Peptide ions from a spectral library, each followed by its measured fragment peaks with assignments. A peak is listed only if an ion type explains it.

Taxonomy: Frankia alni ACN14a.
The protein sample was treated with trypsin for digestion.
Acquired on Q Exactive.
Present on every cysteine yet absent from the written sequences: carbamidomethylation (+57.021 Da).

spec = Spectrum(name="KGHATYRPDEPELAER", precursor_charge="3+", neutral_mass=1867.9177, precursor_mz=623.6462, msms=[(175.119,38,"y1"),(195.088,28,"int GH"),(209.104,16,"int HA"),(305.172,10,"b3-18"),(323.184,12,"b3"),(488.286,11,"y4"),(513.759,18,"b9(2+)"),(561.940,61,"y14(3+)"),(569.272,9,"b10-18(2+)"),(580.948,18,"y15(3+)"),(617.330,10,"y5"),(617.647,23,"precursor-18(3+)"),(617.974,28,"precursor-17(3+)"),(687.840,11,"y11(2+)"),(691.334,10,"b12(2+)"),(714.375,33,"y6"),(738.359,43,"y12(2+)"),(773.879,100,"y13(2+)"),(842.405,21,"y14(2+)"),(843.419,39,"y7"),(870.919,69,"y15(2+)"),(1055.510,15,"y9")])
Confidence: 99%